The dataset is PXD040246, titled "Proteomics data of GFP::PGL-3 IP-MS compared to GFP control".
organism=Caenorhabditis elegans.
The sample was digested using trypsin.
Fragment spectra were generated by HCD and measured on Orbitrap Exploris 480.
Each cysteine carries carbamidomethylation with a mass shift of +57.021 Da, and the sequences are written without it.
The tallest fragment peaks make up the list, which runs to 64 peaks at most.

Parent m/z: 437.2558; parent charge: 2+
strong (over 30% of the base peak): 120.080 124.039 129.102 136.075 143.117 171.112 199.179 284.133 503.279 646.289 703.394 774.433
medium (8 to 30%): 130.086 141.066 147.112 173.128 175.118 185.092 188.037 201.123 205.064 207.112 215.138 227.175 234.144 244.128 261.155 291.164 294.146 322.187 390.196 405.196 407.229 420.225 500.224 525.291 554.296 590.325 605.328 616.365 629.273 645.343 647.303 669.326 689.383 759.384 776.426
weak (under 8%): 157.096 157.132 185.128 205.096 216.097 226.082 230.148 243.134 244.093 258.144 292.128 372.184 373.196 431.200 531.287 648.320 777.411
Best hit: VASILENK
Est. probability: 0.99
Modifications: none; Intensity explained: 34%; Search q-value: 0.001; Source protein: Protein tost-1 (tost-1, Q18490); Species: Caenorhabditis elegans; Observed mass: 872.497 Da
Ion assignments: 147.112 (y1); 261.155 (y2); 390.196 (y3); 503.279 (y4); 616.365 (y5); 703.394 (y6); 774.433 (y7); 171.112 (b2); 258.144 (b3); 129.102 (y1-H2O); 130.086 (y1-NH3); 244.128 (y2-NH3); 372.184 (y3-H2O); 143.117 (a2); 230.148 (a3)